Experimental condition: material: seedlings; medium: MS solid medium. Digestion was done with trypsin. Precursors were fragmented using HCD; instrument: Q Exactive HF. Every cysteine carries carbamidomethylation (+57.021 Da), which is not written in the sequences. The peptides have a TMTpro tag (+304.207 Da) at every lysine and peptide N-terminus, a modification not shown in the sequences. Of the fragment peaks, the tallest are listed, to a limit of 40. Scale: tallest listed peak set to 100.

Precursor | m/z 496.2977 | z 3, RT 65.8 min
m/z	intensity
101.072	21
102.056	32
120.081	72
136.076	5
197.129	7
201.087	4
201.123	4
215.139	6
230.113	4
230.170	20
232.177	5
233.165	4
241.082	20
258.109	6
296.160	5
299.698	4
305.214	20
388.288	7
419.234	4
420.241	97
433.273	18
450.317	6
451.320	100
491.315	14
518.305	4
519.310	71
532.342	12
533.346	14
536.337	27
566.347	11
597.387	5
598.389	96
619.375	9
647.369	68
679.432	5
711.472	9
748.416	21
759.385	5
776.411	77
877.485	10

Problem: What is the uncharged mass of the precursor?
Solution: Evaluating 3 × (m/z − 1.00728) gives 1485.871 Da.

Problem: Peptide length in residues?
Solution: Residues: 7.

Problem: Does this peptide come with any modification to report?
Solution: Nope.

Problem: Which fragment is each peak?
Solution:
  101.072 Imm-Q
  102.056 Imm-E
  120.081 Imm-F
  230.113 int QE-CO
  258.109 int QE
  299.698 y2 2+
  305.214 intact tag
  420.241 b1
  451.320 y1
  491.315 a2
  519.310 b2
  598.389 y2
  619.375 a3
  647.369 b3
  711.472 y3
  748.416 a4
  759.385 b4-NH3
  776.411 b4

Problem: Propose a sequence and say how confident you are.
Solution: DVQEIFK
Conf.: secure